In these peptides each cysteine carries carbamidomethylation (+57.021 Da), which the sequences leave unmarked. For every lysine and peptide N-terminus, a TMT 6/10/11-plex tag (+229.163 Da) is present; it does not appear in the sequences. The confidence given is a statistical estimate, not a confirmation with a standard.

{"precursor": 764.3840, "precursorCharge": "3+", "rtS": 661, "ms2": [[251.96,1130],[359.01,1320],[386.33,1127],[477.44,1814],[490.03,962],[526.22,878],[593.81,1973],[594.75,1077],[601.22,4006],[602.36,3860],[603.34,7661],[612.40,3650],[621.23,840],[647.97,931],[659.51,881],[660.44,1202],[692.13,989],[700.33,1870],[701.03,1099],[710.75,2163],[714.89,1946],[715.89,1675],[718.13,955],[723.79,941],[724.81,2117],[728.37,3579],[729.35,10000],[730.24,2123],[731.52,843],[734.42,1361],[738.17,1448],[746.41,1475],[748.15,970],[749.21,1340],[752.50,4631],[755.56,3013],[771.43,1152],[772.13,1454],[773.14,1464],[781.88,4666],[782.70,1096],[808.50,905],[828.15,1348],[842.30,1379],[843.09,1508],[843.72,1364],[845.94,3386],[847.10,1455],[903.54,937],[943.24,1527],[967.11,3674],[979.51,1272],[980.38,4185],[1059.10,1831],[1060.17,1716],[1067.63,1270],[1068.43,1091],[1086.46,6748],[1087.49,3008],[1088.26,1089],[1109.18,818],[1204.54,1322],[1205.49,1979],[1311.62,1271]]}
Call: GAQDVAGGSNPGAHNPSAN[+0.9840]LAR
Confidence: 85%
Alternatives: GAQDVAGGSNPGAHN[+0.9840]PSANLAR (prob. 5%)
The site of the modification is ambiguous.
Elemental formula: C91[13C]4H152N31[15N]O34
Mass error: +2.1 ppm
Matched intensity: 48%
Organism: Homo sapiens
Precursor neutral mass: 2290.130 Da
Residues the ladder does not order: G1-Q3, G7-S9, P11-G12, P16-N19, L20-A21
What each peak is (first sequence): y10(2+) 526.22; b4 601.22; y12(2+) 603.34; b12(2+) 621.23; y13(2+) 660.44; b5 700.33; b14(2+) 724.81; y7 729.35; y7+i 730.24; b6 771.43; b15(2+) 781.88; y18(2+) 845.94; y19(2+) 903.54; b19(2+) 967.11; y9 980.38; b21(2+) 1059.10; b10 1086.46; b10+i 1087.49; y12 1205.49; b13 1311.62

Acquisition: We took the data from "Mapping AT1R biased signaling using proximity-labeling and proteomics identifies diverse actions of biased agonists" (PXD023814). The sample was obtained from Homo sapiens. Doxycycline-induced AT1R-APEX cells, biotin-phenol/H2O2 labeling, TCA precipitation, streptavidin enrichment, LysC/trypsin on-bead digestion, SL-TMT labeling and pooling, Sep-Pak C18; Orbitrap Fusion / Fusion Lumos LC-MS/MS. The sample: material: cells (streptavidin-enriched proximity-labeled proteins); genotype: doxycycline-inducible AT1R-APEX overexpression; extract: biotin-streptavidin enrichment; method: TMT multiplexed labeling, Orbitrap. The digesting enzyme was trypsin. MS/MS fragmentation: CID. Fragment masses are of low resolution, good to about 0.5 m/z.